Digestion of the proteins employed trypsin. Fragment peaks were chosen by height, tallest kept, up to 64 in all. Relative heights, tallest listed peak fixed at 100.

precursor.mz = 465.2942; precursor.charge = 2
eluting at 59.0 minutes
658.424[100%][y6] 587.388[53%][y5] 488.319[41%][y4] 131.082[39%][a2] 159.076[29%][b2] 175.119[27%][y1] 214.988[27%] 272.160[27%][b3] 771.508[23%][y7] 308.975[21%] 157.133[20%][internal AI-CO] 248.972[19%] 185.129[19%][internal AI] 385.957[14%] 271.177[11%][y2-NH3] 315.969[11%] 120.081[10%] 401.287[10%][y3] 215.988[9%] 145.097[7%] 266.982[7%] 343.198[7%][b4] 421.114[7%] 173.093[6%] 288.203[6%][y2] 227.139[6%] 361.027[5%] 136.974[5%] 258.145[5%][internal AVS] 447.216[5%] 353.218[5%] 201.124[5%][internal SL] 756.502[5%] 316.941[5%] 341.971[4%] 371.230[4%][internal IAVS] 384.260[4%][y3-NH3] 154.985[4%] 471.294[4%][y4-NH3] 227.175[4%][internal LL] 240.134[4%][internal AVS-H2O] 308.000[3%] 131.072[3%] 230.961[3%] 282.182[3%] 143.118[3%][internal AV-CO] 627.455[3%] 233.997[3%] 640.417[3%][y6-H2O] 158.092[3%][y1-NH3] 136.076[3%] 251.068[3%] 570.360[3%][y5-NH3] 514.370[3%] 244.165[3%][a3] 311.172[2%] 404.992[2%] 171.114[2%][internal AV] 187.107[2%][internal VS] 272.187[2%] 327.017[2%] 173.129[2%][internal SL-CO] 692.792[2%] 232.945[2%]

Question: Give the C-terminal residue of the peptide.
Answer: That is arginine (R).

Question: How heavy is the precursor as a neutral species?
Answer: A neutral mass of 928.574 Da follows from (m/z − 1.00728) × 2.

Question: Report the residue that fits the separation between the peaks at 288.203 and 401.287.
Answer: Gap: 113.084 | Match: leucine or isoleucine (L/I) | Residue mass: 113.084

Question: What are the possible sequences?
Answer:
  SAIAVSLLR [firm]